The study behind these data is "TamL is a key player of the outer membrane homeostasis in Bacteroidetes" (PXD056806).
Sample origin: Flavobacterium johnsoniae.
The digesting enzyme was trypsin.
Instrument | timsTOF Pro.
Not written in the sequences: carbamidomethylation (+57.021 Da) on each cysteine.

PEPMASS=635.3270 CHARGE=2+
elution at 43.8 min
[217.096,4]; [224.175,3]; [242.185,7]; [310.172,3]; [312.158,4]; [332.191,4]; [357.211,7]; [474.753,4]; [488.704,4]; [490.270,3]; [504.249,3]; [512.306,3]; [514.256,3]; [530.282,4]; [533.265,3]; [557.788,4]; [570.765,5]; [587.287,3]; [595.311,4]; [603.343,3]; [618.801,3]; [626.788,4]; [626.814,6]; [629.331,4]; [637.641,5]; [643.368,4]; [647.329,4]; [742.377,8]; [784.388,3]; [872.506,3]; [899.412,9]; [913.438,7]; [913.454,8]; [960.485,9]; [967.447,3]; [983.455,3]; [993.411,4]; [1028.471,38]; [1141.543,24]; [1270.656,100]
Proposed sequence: KLN(+0.98)GNFGLDYK (prob. 80%); or KIN(+0.98)GNFGLDYK (prob. 20%)
I/L variants: identical fragment masses.
Measured neutral mass: 1268.639 Da
Labelled peaks (first sequence): {"1028.471": "y9", "1141.543": "y10", "960.485": "b9", "742.377": "y6", "357.211": "b3", "242.185": "b2", "913.438": "y8", "626.814": "parent-17^2+", "595.311": "y5", "310.172": "y2", "224.175": "b2-18"}